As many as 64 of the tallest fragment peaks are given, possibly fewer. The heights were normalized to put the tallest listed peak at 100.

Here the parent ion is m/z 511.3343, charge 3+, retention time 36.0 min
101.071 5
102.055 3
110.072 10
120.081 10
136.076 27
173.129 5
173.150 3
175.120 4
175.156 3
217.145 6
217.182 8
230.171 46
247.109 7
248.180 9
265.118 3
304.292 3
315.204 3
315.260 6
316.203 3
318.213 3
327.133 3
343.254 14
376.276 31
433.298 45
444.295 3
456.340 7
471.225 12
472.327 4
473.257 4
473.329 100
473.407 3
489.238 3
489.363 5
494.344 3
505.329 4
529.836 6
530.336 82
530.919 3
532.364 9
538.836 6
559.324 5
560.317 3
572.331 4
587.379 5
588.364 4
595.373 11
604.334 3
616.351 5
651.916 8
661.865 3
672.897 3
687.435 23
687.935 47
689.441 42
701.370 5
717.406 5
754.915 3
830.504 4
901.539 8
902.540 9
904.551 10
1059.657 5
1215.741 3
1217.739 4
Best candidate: [+229.1629]-LLMK[+229.1629]DPK[+229.1629]
Est. probability: 99%
Mods: a TMT 6/10/11-plex tag on the N-terminus, a TMT 6/10/11-plex tag on K4 and a TMT 6/10/11-plex tag on K7 | Calculated mass: 1530.9776 Da | Precursor error: +2.3 ppm | Species: Rattus norvegicus | Neutral mass: 1530.981 Da | Order taken from the database: none
Fragment matches: y2 = 473.33, b5^2 = 530.34, cleaved tag = 230.17, y1 = 376.28, b1 = 343.25, y6^2 = 595.37, b2 = 456.34, a1 = 315.26, y5^2 = 538.84, b5 = 1059.66, b3 = 587.38, y3 = 588.36, precursor-18^3 = 505.33, internal MK[+229.1629]D = 604.33

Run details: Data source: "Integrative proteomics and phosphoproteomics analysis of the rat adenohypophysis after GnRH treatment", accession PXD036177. Material from Rattus norvegicus was analysed. Experimental condition: material: adenohypophysis; multiplexed conditions: negative control and GnRH (gonadorelin) treated. Proteolysis: trypsin. Run on Q Exactive HF, fragmented with HCD.